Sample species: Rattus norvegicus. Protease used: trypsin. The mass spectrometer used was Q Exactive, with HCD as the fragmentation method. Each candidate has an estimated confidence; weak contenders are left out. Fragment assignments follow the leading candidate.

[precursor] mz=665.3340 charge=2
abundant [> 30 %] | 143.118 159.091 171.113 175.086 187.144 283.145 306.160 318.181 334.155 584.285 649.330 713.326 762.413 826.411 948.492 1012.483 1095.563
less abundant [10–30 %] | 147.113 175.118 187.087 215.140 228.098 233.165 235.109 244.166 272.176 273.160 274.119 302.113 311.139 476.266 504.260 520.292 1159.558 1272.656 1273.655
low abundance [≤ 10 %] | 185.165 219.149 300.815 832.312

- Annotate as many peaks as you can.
  175.118  y1+
584.285  y4+
713.326  y5+
826.411  y6+
1012.483  y7+
1159.558  y8+
171.113  b2+
318.181  b3+
504.260  b4+
649.330  y5-CH4SO+
762.413  y6-CH4SO+
948.492  y7-CH4SO+
1095.563  y8-CH4SO+
143.118  a2+
476.266  a4+
306.160  int FW-CO
334.155  int FW
159.091  immonium W

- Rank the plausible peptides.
  AVFWIEYVM[+15.9949]R
Estimated probability: 99%